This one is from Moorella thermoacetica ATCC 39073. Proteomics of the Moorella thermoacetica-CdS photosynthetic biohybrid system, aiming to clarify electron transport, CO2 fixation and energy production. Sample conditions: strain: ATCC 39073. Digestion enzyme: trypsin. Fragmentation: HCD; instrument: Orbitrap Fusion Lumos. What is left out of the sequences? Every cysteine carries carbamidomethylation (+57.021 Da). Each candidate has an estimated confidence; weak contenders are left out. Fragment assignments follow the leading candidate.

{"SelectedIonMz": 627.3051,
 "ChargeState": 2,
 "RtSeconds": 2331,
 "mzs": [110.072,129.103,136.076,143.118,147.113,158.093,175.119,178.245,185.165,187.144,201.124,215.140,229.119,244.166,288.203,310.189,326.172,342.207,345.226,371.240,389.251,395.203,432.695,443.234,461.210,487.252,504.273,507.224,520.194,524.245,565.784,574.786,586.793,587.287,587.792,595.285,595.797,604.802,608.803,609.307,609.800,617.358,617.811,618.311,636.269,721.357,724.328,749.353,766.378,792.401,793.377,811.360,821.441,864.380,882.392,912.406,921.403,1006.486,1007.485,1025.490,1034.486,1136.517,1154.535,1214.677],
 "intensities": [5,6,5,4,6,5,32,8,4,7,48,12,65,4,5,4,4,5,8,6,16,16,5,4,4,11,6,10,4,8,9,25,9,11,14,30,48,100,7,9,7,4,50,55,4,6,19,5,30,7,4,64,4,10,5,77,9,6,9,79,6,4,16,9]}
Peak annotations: y1 +R = 175.119, y3 +GY = 395.203, y4 +E = 524.245, y5 +A = 595.285, y6 +E = 724.328, y7 +S = 811.360, y8 +T = 912.406, y9 +L = 1025.490, y10 +E = 1154.535, b2 +VE = 229.119, b3 +L = 342.207, y1-NH3 = 158.093, y4-NH3 = 507.224, y9-H2O = 1007.485, y10-H2O = 1136.517, a2 = 201.124, LT-CO internal = 187.144, LT internal = 215.140, Imm-Y = 136.076
Interpretation: VELTSEAEGYR
Reliability: 99%
Mods: none
Elemental formula: C53H84N14O21
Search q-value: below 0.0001
Order not shown by the fragments: G9-Y10